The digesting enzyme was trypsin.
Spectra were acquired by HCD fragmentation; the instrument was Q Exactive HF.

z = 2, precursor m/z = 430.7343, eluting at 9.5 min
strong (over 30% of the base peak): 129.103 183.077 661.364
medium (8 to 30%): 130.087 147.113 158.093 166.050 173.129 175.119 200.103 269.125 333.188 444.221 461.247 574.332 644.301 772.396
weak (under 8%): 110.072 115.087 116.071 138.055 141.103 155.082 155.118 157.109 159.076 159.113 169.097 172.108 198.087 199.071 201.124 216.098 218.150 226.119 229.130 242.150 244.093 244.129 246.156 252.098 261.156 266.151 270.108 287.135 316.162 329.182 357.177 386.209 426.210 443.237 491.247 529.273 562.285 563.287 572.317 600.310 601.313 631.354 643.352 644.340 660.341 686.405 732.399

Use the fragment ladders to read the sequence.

In neutral form, the 2+ precursor at m/z 430.7343 has a mass of 859.454 Da.

In the y series, reading runs from the C-terminus and begins at water plus a proton (19.018):
y1 175.119: +156.101 = R
y2 246.156: +71.037 = A
y3 333.188: +87.032 = S
y4 461.247: +128.059 = Q
y5 574.332: +113.085 = L/I
y6 661.364: +87.032 = S
From the last y ion up to MH+: 199.10 = maybe A + Q; order not shown

b ions in order from the N-terminus, measured from a proton (1.007):
b2 200.103: +199.096 = maybe A + Q; order not shown
b3 287.135: +87.032 = S

That gives {199.096}SLQSAR; these steps do not settle the rest. L is written for L/I.

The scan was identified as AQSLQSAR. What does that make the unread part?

199.096: AQ, 199.096 by calculation
Calculated mass 859.451 Da; observed 859.454 Da.

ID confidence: 99%
Assigned peaks: 157.109 [y1-18]; 158.093 [y1-17]; 159.076 [int(SA)]; 172.108 [a2]; 173.129 [int(SL-28)]; 175.119 [y1]; 183.077 [b2-17]; 198.087 [int(QS-18)]; 200.103 [b2]; 201.124 [int(SL)]; 216.098 [int(QS)]; 229.130 [y2-17]; 242.150 [int(LQ)]; 246.156 [y2]; 269.125 [b3-18]; 270.108 [b3-17]; 287.135 [b3]; 316.162 [y3-17]; 329.182 [int(QSL)]; 333.188 [y3]; 386.209 [y7-18^2+]; 443.237 [y4-18]; 444.221 [y4-17]; 461.247 [y4]; 574.332 [y5]; 643.352 [y6-18]; 644.340 [y6-17]; 661.364 [y6]; 772.396 [y7-17]